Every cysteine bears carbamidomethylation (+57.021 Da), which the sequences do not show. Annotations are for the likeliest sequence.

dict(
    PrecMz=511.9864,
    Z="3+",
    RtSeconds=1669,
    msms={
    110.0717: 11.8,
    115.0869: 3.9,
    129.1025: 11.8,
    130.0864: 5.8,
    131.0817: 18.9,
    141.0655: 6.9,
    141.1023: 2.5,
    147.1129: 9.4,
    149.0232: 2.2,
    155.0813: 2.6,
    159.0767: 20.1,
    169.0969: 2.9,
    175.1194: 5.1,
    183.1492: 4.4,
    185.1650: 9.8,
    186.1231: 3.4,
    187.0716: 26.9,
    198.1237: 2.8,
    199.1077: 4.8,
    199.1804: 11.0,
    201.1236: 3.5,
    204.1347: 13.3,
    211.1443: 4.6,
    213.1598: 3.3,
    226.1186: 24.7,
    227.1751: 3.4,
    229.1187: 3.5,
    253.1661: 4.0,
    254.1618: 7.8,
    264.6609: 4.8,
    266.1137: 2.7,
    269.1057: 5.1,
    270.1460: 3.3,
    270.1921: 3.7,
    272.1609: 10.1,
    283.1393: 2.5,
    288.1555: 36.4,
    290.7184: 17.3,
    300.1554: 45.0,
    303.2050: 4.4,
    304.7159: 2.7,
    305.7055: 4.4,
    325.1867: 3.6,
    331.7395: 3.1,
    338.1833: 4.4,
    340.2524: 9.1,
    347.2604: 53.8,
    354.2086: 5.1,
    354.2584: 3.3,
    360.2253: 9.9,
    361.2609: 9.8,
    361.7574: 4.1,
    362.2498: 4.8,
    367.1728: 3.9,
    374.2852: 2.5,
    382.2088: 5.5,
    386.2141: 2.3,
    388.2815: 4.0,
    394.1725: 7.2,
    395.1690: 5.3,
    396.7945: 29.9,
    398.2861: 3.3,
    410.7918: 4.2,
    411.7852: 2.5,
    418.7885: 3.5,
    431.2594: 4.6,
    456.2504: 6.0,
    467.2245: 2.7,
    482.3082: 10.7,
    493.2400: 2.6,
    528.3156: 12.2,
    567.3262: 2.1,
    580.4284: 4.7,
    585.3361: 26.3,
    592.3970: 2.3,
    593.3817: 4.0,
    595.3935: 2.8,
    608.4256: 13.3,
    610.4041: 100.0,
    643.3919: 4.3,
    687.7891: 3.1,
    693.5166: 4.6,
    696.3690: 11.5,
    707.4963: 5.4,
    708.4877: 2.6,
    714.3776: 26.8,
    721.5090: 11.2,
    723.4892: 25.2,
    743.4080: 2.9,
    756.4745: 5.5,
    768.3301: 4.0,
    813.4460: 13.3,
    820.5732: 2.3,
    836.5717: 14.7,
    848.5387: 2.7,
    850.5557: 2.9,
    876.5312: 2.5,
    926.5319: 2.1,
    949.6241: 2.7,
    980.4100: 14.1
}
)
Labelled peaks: y(1)+ +K 147.1129; y(2)+ +G 204.1347; y(3)+ +V 303.2050; y(4)+ +G 360.2253; y(5)+ +A 431.2594; y(6)+ +P 528.3156; y(6)++ 264.6609; y(7)+ +G 585.3361; y(8)+ +E 714.3776; y(9)+ +V 813.4460; y(10)+ +L 926.5319; b(2)+ +LR 270.1921; b(3)+ +K 398.2861; b(5)+ +PL 608.4256; b(5)++ 304.7159; b(6)+ +L 721.5090; b(6)++ 361.2609; b(7)+ +V 820.5732; b(7)++ 410.7918; b(8)+ +E 949.6241; y(1)-H2O+ 129.1025; y(1)-NH3+ 130.0864; y(2)-H2O+ 186.1231; y(8)-H2O+ 696.3690; b(2)-NH3+ 253.1661; a(5)+ 580.4284; a(6)+ 693.5166; GPA internal 226.1186; GPAG internal 283.1393; PAGV internal 325.1867; PAGVG internal 382.2088
Candidate: LRKPLLVEGPAGVGK
Confidence: confident, 99%
Other candidates: n/a
Calculated mass: 1532.9402 Da | Mass error: -1.9 ppm | Explained intensity: 28% | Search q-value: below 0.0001 | Species: Frankia alni | Measured neutral mass: 1532.937 Da | Order not fixed by the main ion series: L1-R2, P4-L5
Probably co-isolated: GEIIPRPIK [z=2] - b(2)+ 187.0716; b(3)+ 300.1554; y(5)+ 610.4041; y(6)+ 723.4892; y(7)+ 836.5717; b(8)+ 876.5312

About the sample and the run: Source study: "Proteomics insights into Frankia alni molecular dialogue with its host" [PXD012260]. The biological material was derived from Frankia alni ACN14a. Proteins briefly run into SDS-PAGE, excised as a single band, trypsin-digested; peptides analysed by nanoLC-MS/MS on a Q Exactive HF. Experimental condition: strain: ACN14a. The proteins were cleaved with trypsin.